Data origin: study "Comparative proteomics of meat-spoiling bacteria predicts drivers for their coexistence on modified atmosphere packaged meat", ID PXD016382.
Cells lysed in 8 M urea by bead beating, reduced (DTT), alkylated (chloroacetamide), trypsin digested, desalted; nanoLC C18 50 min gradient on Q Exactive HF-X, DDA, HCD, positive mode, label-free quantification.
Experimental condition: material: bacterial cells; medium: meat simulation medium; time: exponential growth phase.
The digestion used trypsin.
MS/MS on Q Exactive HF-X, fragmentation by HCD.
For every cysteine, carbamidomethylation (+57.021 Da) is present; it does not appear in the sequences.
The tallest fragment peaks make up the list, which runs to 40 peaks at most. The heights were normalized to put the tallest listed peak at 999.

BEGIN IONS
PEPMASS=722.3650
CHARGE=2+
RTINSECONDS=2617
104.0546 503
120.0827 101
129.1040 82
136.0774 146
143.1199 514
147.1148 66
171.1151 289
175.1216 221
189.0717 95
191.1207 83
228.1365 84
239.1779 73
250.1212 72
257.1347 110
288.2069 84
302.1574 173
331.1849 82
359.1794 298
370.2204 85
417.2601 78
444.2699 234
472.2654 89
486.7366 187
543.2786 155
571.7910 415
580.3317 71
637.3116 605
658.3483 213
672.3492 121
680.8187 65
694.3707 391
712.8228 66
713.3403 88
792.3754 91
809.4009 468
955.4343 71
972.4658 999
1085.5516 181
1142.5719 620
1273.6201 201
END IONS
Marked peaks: y1+ +R 175.1216, y3+ +NK 417.2601, y4+ +Y 580.3317, y5+ +N 694.3707, y6+ +D 809.4009, y7+ +Y 972.4658, y7++ 486.7366, y8+ +L 1085.5516, y8++ 543.2786, y9+ +G 1142.5719, y9++ 571.7910, y10+ +M 1273.6201, y10++ 637.3116, b2+ +GL 171.1151, b3+ +M 302.1574, b4+ +G 359.1794, b5+ +L 472.2654, y6-NH3+ 792.3754, y7-NH3+ 955.4343, a2+ 143.1199, a4+ 331.1849, a5+ 444.2699, internal MG 189.0717, immonium M 104.0546, immonium Y 136.0774
Proposed sequence: GLMGLYDNYNKR (prob. 99%)
Calculated monoisotopic mass: 1442.6976 Da; Precursor error: +12.3 ppm; Bond coverage: 9 of 11; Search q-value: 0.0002; Neutral mass: 1442.715 Da; Order taken from the database: G1-L2, N10-K11